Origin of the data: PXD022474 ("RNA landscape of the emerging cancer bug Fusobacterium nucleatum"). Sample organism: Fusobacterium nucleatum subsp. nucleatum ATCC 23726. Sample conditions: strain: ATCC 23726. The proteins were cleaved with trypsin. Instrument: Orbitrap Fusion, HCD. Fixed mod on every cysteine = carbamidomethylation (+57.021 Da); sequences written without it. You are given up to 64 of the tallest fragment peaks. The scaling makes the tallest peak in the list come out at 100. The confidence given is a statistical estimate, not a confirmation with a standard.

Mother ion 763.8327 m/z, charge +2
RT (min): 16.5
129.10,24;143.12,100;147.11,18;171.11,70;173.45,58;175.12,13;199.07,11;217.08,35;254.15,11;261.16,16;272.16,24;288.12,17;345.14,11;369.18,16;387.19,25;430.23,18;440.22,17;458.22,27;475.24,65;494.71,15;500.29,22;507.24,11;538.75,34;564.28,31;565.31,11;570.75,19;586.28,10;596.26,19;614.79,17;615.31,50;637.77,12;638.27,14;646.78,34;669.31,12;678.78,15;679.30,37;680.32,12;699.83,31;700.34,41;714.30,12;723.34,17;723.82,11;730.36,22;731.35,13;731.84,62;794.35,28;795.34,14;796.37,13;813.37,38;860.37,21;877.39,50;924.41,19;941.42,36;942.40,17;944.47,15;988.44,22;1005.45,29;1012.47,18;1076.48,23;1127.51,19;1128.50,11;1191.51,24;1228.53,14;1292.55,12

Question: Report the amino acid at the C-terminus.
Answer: K, lysine.

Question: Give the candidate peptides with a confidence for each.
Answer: GLTDAQM(+15.99)DDRM(+15.99)NK
Estimated confidence: secure, 99%
Not ruled out: nothing close

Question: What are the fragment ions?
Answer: y1 147.11, y2 261.16, y6 794.35, y9++ 570.75, y11++ 678.78, b2 171.11, b3 272.16, b4 387.19, b5 458.22, b6 586.28, y1-H2O 129.10, y4-CH4SO 500.29, y7-CH4SO 877.39, y8-CH4SO 1005.45, y9-CH4SO 1076.48, y10-CH4SO 1191.51, y11-CH4SO 1292.55, y11-CH4SO++ 646.78, b3-H2O 254.15, b4-H2O 369.18, b5-H2O 440.22, a2 143.12, a5 430.23, precursor-CH4SO++ 731.84, int(TDA) 288.12

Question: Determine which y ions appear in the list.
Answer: y1, y2, y6, y9 and y11.

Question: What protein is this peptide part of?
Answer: Acetate kinase (ackA, Q8RED7), residues 258 to 270.

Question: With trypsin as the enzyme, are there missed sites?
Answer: 1: after R10.